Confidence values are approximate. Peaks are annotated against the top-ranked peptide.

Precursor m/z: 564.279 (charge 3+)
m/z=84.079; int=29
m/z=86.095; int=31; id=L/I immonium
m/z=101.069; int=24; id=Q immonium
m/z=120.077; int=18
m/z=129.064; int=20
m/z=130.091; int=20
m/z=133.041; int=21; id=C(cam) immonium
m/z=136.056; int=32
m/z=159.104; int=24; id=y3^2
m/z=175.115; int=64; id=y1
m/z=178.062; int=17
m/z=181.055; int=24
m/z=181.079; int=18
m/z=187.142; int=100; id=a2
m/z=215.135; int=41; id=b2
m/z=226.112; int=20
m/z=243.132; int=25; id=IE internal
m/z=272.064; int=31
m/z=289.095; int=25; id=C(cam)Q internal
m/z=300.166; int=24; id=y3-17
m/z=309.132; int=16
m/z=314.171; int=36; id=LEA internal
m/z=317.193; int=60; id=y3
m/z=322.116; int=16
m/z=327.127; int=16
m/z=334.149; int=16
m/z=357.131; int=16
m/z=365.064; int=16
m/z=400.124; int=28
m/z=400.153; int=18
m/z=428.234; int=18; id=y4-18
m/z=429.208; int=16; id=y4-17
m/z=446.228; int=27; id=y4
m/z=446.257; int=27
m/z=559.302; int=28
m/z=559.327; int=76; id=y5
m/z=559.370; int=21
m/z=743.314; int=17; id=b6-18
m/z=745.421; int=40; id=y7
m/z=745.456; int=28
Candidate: TIEC(cam)QEGQSVLEAAR
Est. probability: 90%
Calculated mass: 1689.7992 Da | Backbone bonds with an ion: 6 of 14 | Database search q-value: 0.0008 | Order taken from the database: T1-I2, E3-Q8, S9-V10

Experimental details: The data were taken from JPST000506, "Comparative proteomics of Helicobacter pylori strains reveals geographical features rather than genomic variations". Sample details: organism: Helicobacter pylori. Peptides were generated by digestion with trypsin.